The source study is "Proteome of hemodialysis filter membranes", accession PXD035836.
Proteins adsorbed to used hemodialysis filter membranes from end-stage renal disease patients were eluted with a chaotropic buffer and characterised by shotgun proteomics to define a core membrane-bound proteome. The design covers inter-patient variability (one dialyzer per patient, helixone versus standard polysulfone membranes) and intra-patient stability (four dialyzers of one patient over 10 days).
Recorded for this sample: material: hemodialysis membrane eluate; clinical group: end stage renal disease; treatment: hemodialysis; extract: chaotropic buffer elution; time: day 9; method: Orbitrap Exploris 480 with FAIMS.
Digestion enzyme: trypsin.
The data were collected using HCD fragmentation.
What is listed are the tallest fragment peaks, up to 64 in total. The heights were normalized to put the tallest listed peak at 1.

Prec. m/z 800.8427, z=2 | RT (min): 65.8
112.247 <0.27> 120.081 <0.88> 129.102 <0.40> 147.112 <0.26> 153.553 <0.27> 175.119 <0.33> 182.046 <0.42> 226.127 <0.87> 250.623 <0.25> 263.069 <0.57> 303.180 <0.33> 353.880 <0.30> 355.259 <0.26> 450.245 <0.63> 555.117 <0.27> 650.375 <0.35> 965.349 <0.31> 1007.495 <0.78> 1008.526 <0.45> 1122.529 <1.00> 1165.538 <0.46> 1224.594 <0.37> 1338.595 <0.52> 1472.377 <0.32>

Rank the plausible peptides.
DM(+15.99)DTDGGGWTVFQR
Conf.: 99%
Not ruled out: none

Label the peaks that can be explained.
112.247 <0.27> [?] 120.081 <0.88> [imm F] 129.102 <0.40> [?] 147.112 <0.26> [?] 153.553 <0.27> [?] 175.119 <0.33> [y1] 182.046 <0.42> [?] 226.127 <0.87> [?] 250.623 <0.25> [?] 263.069 <0.57> [b2] 303.180 <0.33> [y2] 353.880 <0.30> [?] 355.259 <0.26> [?] 450.245 <0.63> [y3] 555.117 <0.27> [?] 650.375 <0.35> [y5] 965.349 <0.31> [?] 1007.495 <0.78> [y9] 1008.526 <0.45> [?] 1122.529 <1.00> [y10] 1165.538 <0.46> [?] 1224.594 <0.37> [?] 1338.595 <0.52> [y12] 1472.377 <0.32> [?]